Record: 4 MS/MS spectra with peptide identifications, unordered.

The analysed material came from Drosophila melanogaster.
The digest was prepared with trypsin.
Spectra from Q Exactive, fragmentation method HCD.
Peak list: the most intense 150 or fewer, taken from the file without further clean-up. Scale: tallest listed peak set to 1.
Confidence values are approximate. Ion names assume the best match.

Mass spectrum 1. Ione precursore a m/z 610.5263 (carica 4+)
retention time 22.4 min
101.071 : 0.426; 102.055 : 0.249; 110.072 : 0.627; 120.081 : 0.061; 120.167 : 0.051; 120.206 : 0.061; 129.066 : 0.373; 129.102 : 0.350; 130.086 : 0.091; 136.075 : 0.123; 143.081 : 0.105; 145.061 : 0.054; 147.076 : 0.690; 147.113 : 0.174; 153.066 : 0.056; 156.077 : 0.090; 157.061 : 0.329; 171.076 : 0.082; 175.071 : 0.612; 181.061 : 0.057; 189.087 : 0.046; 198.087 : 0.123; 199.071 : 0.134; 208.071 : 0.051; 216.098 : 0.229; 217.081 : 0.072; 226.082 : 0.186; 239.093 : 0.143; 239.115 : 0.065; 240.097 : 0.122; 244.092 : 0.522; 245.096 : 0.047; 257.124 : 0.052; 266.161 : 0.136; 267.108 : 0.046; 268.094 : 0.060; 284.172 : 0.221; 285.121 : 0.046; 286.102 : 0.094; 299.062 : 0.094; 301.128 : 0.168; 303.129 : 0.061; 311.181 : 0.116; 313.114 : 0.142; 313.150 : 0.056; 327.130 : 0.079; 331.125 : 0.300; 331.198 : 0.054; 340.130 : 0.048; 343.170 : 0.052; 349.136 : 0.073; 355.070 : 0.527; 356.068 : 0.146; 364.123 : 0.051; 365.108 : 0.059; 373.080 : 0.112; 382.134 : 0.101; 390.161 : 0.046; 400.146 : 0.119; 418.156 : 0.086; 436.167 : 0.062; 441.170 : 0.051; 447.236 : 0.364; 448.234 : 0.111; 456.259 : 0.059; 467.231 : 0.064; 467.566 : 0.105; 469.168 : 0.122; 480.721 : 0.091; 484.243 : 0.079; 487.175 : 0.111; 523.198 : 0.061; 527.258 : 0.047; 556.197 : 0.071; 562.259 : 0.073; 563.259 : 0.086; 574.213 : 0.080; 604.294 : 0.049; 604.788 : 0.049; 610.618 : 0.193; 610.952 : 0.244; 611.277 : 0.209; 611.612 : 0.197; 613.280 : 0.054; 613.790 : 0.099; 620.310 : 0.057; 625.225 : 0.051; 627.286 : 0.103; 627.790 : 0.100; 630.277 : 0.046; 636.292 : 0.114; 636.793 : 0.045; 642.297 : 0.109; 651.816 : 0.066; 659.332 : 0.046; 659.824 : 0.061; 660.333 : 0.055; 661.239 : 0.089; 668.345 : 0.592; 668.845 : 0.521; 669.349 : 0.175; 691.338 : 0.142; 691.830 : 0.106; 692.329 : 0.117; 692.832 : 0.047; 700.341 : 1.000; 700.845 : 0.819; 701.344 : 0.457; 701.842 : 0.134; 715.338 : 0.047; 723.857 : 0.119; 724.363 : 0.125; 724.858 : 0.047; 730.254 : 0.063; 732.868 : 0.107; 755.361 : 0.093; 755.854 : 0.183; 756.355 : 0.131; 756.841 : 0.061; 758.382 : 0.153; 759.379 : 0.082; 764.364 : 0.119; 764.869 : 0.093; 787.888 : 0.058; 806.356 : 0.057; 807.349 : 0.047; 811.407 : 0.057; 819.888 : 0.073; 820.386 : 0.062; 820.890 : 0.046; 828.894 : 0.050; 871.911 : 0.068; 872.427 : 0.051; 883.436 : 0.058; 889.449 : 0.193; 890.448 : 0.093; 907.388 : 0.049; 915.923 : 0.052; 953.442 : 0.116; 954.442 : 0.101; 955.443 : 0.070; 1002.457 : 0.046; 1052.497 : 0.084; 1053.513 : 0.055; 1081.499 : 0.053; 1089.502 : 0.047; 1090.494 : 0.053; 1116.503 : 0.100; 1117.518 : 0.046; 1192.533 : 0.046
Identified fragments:
- y12^2+, 700.341
- y12^2+ iso1, 700.845
- a2, 147.076
- H immonium, 110.072
- b2, 175.071
- y12-64^2+, 668.345
- b3-18, 244.092
- y12-64^2+ iso1, 668.845
- y12^2+ iso2, 701.344
- Q immonium, 101.071
- y3, 447.236
- y1-18, 129.102
- b2-18, 157.061
- b4-18, 331.125
- int. SQ, 216.098
- y2, 284.172
- y13-17^2+, 755.854
- y12-64^2+ iso2, 669.349
- y1, 147.113
- int. YH, 301.128
- y6, 758.382
- y12-18^2+, 691.338
- y2-18, 266.161
- y12^2+ iso3, 701.842
- y13-17^2+ iso1, 756.355
- int. SQ-18, 198.087
- Y immonium, 136.075
- y13^2+, 764.364
- y12-17^2+ iso1, 692.329
- int. PGR, 311.181
- y12-17^2+, 691.830
- y12^3+ iso1, 467.566
- y13^2+ iso1, 764.869
- y13-18^2+, 755.361
- y1-17, 130.086
- b5-18, 418.156
- y6 iso1, 759.379
- y4, 562.259
- b4, 349.136
- y14-17^2+, 819.888
- y15^2+, 871.911
- y11^2+, 651.816
- y12^3+, 467.231
- y14-17^2+ iso1, 820.386
- b5, 436.167
- int. SSQ, 303.129
- b6, 523.198
- int. QQ, 257.124
- y9, 1089.502
- int. M[+15.9949]P, 245.096
- y12-17^2+ iso2, 692.832
- y18^2+, 1002.457
- int. SSSQ, 390.161
- y14-17^2+ iso2, 820.890
- int. SSQ-18, 285.121
Sequences that fit: {"SSSSSSSSSQQPGRPSM[+15.9949]PVDYHK": "near certain"}

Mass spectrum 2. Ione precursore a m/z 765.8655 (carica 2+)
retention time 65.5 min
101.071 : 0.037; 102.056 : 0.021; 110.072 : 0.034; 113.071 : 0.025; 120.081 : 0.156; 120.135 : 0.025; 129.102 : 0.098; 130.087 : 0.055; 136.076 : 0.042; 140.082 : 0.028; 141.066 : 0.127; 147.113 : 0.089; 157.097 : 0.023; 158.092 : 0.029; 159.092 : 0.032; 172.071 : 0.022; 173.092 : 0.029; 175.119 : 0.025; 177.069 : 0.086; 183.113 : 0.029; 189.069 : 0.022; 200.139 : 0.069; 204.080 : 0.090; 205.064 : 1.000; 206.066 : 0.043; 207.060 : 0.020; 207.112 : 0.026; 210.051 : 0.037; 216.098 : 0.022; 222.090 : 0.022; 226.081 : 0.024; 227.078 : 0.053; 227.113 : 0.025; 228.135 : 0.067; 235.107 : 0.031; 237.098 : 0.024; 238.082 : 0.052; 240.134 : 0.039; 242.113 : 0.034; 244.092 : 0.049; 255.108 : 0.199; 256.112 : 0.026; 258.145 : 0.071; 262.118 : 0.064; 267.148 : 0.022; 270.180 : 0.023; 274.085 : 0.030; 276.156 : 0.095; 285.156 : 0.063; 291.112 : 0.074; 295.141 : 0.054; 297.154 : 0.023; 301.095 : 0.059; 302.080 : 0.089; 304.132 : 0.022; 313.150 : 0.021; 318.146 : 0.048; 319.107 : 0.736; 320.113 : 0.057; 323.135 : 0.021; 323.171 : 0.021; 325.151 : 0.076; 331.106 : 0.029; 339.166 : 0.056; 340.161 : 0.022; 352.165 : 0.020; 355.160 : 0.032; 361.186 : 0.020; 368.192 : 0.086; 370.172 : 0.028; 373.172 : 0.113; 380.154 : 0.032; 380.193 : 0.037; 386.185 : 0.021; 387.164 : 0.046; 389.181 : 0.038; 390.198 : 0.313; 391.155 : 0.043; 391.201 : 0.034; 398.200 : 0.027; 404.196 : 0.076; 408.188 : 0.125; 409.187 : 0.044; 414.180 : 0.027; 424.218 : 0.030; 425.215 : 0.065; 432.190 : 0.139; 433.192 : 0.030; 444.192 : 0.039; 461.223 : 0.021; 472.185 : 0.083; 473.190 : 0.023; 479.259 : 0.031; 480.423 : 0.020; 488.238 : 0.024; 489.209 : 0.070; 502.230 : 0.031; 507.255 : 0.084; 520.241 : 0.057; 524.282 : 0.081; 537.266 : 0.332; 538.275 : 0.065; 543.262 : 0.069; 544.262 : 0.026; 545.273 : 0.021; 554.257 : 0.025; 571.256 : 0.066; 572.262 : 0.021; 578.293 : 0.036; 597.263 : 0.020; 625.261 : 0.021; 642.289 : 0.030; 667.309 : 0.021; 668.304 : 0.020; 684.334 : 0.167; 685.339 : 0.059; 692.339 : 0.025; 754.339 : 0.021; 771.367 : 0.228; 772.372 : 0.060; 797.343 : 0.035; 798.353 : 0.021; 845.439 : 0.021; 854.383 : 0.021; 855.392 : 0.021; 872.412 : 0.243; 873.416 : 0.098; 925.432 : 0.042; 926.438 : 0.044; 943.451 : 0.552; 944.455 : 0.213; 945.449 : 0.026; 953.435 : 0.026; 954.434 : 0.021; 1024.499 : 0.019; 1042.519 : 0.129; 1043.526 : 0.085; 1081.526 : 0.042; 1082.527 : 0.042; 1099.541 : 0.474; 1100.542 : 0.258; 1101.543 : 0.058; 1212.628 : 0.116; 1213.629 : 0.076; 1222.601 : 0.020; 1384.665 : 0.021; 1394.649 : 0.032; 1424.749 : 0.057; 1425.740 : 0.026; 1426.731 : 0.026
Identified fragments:
- b2, 205.064
- b3, 319.107
- y8, 943.451
- y10, 1099.541
- y4, 537.266
- y3, 390.198
- y10 iso1, 1100.542
- y7, 872.412
- y6, 771.367
- y8 iso1, 944.455
- b3-64, 255.108
- y5, 684.334
- F immonium, 120.081
- b4, 432.190
- y9, 1042.519
- b2-64, 141.066
- y11, 1212.628
- y3-17, 373.172
- y1-18, 129.102
- y7 iso1, 873.416
- y2, 276.156
- y1, 147.113
- b3-17, 302.080
- b4-64, 368.192
- a2, 177.069
- y9 iso1, 1043.526
- b5-17, 472.185
- b6-64, 524.282
- a4, 404.196
- y11 iso1, 1213.629
- a3, 291.112
- y2-18, 258.145
- b5, 489.209
- int. NL-28, 200.139
- int. NL, 228.135
- b6-17, 571.256
- b5-64, 425.215
- int. FN, 262.118
- int. GNL, 285.156
- y6 iso1, 772.372
- y5 iso1, 685.339
- b3-18, 301.095
- y10 iso2, 1101.543
- b3 iso1, 320.113
- y4-17, 520.241
- y1-17, 130.087
- int. FF, 295.141
- int. NE, 244.092
- int. FFN, 409.187
- y8-18 iso1, 926.438
- b2 iso1, 206.066
- y10-18 iso1, 1082.527
- y10-18, 1081.526
- y8-18, 925.432
- y3 iso1, 391.201
- int. SF, 235.107
- b7-17, 642.289
- b4 iso1, 433.192
- int. AT, 173.092
- b4-18, 414.180
- int. SF-28, 207.112
- b3-64 iso1, 256.112
- int. NE-18, 226.081
- int. LGV, 270.180
- b5-17 iso1, 473.190
- int. GV, 157.097
- int. FF-28, 267.148
- int. NE-28, 216.098
- int. GN, 172.071
- y7-17, 855.392
- b6-17 iso1, 572.262
- y5-17, 667.309
- y6-17, 754.339
- E immonium, 102.056
- y9-18, 1024.499
Sequences that fit: {"M[+15.9949]GNLGVATSFFNEK": "near certain"}

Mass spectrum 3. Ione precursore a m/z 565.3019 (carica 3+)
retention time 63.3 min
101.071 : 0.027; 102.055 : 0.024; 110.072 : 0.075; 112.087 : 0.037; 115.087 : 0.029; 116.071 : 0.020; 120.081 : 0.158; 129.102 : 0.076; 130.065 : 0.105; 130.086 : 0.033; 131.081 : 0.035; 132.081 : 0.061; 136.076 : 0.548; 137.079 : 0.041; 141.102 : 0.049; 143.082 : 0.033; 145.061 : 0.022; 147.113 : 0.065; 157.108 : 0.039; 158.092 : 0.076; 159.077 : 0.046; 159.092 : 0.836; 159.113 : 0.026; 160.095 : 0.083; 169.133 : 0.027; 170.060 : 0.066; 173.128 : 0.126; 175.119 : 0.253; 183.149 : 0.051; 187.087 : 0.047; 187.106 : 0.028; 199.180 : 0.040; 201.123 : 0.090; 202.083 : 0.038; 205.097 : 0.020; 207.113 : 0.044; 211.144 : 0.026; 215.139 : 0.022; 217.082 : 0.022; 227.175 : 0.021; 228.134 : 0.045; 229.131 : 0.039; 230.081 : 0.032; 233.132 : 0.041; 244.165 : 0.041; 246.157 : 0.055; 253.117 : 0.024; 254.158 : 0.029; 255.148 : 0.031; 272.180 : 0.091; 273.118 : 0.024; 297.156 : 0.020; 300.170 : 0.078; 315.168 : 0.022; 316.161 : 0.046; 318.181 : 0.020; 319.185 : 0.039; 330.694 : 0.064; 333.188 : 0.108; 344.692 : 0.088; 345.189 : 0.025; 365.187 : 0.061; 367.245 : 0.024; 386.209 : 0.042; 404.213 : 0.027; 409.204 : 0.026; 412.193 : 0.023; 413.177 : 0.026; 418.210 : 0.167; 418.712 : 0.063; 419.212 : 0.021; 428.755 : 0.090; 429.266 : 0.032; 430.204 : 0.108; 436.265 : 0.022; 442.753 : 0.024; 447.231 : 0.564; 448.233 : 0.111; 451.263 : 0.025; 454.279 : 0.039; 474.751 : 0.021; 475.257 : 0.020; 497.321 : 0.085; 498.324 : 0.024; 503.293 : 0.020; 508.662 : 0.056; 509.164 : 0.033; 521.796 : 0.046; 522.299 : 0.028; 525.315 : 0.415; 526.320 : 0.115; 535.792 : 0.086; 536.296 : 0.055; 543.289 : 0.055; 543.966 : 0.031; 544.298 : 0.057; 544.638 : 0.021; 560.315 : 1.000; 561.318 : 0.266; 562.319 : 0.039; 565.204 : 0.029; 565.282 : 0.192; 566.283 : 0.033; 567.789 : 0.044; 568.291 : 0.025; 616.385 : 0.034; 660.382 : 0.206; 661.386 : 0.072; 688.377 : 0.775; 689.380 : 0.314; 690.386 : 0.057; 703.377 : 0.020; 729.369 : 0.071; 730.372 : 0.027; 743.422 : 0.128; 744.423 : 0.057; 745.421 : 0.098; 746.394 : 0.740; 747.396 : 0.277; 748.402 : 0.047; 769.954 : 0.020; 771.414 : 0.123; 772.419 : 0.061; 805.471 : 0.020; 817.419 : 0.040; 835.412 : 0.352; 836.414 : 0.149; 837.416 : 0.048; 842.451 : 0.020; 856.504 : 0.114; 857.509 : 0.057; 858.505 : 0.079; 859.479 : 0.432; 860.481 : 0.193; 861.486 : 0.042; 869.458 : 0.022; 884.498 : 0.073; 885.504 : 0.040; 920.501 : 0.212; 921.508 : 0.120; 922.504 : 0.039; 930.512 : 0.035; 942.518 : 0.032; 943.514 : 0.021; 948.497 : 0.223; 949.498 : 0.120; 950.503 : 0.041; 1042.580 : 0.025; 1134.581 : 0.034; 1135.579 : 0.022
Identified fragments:
- y5, 560.315
- W immonium, 159.092
- b6, 688.377
- y6, 746.394
- y4, 447.231
- Y immonium, 136.076
- y7, 859.479
- b5, 525.315
- b7, 835.412
- b6 iso1, 689.380
- y6 iso1, 747.396
- y5 iso1, 561.318
- y1, 175.119
- b8, 948.497
- a8, 920.501
- a6, 660.382
- y7 iso1, 860.481
- b7^2+, 418.210
- b7 iso1, 836.414
- int. LS-28, 173.128
- b7-64, 771.414
- b8 iso1, 949.498
- a8 iso1, 921.508
- b5 iso1, 526.320
- y4 iso1, 448.233
- y4-17, 430.204
- y3, 333.188
- int. LS, 201.123
- b6^2+, 344.692
- a5, 497.321
- W immonium iso1, 160.095
- int. LW, 300.170
- y1-17, 158.092
- b8-64, 884.498
- a6 iso1, 661.386
- y6-17, 729.369
- b7^2+ iso1, 418.712
- y6-17^2+, 365.187
- b7-64 iso1, 772.419
- parent-64^3+ iso1, 544.298
- b6 iso2, 690.386
- y5-17, 543.289
- y2, 246.157
- int. PL-28, 183.149
- b7 iso2, 837.416
- y6 iso2, 748.402
- y3-17, 316.161
- int. SA, 159.077
- int. LN, 228.134
- b9^2+, 567.789
- y7 iso2, 861.486
- Y immonium iso1, 137.079
- b8 iso2, 950.503
- b8-64 iso1, 885.504
- y5 iso2, 562.319
- y2-17, 229.131
- a8 iso2, 922.504
- b4, 454.279
- y1-18, 157.108
- int. NS, 202.083
- R-17 immonium, 112.087
- int. SA-28, 131.081
- b9, 1134.581
- y8-64, 942.518
- parent-64^3+, 543.966
- b2, 254.158
- y6-17 iso1, 730.372
- b7-18^2+, 409.204
- int. PL, 211.144
- b9^2+ iso1, 568.291
- b3, 367.245
- int. NSA, 273.118
- a5 iso1, 498.324
- int. LNS, 315.168
- b4-18, 436.265
- b9 iso1, 1135.579
- b7^2+ iso2, 419.212
- b8^2+, 474.751
- y8-64 iso1, 943.514
- b8^2+ iso1, 475.257
- y7-17, 842.451
- int. LNS-18, 297.156
Sequences that fit: {"RPLSAYM[+15.9949]LWLNSAR": "near certain"}
From protein: High mobility group protein D (HmgD, Q05783)

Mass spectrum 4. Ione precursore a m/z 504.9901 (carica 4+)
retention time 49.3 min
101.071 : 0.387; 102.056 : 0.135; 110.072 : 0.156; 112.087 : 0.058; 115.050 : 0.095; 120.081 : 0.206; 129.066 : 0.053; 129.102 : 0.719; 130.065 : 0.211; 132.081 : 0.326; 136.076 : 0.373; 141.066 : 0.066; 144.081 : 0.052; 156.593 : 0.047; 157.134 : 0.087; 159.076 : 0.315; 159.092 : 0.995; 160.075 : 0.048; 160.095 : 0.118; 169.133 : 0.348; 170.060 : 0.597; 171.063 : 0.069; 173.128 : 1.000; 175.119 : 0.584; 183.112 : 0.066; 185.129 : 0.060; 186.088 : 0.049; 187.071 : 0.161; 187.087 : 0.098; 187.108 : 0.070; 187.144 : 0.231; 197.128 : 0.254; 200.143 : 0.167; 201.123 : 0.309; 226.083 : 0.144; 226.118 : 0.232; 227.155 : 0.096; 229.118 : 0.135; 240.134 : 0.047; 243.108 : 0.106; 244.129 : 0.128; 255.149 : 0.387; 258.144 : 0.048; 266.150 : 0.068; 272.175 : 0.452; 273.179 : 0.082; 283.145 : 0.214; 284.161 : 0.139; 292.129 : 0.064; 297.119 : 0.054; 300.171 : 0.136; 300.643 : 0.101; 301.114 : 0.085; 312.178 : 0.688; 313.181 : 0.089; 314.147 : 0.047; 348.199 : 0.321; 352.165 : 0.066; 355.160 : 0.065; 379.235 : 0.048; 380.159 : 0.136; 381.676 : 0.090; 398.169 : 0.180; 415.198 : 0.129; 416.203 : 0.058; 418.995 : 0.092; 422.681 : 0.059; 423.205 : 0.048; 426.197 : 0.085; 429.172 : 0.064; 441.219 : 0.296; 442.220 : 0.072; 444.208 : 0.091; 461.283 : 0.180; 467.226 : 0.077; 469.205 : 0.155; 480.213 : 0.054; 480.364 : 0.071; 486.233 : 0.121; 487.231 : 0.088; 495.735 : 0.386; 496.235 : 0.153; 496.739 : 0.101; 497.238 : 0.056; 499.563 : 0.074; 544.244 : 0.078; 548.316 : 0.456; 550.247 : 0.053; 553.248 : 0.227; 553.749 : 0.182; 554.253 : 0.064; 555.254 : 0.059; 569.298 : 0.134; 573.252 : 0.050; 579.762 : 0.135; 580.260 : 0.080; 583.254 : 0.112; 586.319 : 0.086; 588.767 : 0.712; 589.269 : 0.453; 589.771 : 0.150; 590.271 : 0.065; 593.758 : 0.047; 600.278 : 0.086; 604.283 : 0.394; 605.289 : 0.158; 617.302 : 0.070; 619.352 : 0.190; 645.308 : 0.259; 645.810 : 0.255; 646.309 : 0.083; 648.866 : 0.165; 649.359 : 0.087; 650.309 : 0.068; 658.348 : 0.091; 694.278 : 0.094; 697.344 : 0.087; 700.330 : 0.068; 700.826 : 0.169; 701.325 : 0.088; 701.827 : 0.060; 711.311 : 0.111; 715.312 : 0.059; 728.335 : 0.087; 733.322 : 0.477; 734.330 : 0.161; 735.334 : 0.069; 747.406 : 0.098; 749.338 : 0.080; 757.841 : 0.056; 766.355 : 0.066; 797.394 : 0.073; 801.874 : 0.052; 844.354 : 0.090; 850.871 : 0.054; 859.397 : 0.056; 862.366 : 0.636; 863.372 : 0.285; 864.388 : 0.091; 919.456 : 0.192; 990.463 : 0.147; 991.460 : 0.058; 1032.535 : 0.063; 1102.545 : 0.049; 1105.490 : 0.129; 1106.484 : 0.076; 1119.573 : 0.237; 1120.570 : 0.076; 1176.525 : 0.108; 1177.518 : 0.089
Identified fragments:
- W immonium, 159.092
- y9^2+, 588.767
- y2, 312.178
- y6, 862.366
- y1, 175.119
- y5, 733.322
- y9^2+ iso1, 589.269
- a2, 272.175
- y4, 604.283
- Q immonium, 101.071
- y7^2+, 495.735
- Y immonium, 136.076
- int. DA-28, 159.076
- int. LD-28, 201.123
- y3, 441.219
- y6 iso1, 863.372
- y10^2+, 645.308
- y10^2+ iso1, 645.810
- y8^2+, 553.248
- y8^2+ iso1, 553.749
- y11-17^2+, 700.826
- y5 iso1, 734.330
- int. DA, 187.071
- y4 iso1, 605.289
- H immonium, 110.072
- y7^2+ iso1, 496.235
- y9^2+ iso2, 589.771
- y7, 990.463
- b2, 300.171
- int. LD, 229.118
- y9-18^2+, 579.762
- E immonium, 102.056
- y8, 1105.490
- b3, 415.198
- int. DK, 244.129
- b4, 486.233
- W immonium iso1, 160.095
- b5-17, 583.254
- b6-17, 711.311
- y9, 1176.525
- int. NQ, 243.108
- y7^2+ iso2, 496.739
- int. ADKE, 444.208
- y6-18, 844.354
- y9 iso1, 1177.518
- y2 iso1, 313.181
- y11-17^2+ iso1, 701.325
- b6, 728.335
- int. LA-28, 157.134
- b5, 600.278
- int. DAN, 301.114
- y10^2+ iso2, 646.309
- a2 iso1, 273.179
- y9-18^2+ iso1, 580.260
- y8-18^2+, 544.244
- y8 iso1, 1106.484
- y3 iso1, 442.220
- y5 iso2, 735.334
- y11-18^2+, 700.330
- y12^2+, 766.355
- y9^2+ iso3, 590.271
- y8^2+ iso2, 554.253
- int. DANQ, 429.172
- int. LA, 185.129
- y11-17^2+ iso2, 701.827
- y6-18^2+, 422.681
- y5-18, 715.312
- y7 iso1, 991.460
- b3 iso1, 416.203
- R-17 immonium, 112.087
- y14^2+, 859.397
- y12-17^2+, 757.841
- y7^2+ iso3, 497.238
- y14-17^2+, 850.871
- int. KEEY, 550.247
- y13^2+, 801.874
- int. AN, 186.088
- int. KE, 258.144
- y3-18, 423.205
- y2^2+, 156.593
- int. ANQ, 314.147
- int. KE-18, 240.134
Sequences that fit: {"WLDANQLADKEEYEHR": "near certain"}
From protein: Heat shock 70 kDa protein cognate 4 (Hsc70-4, P11147)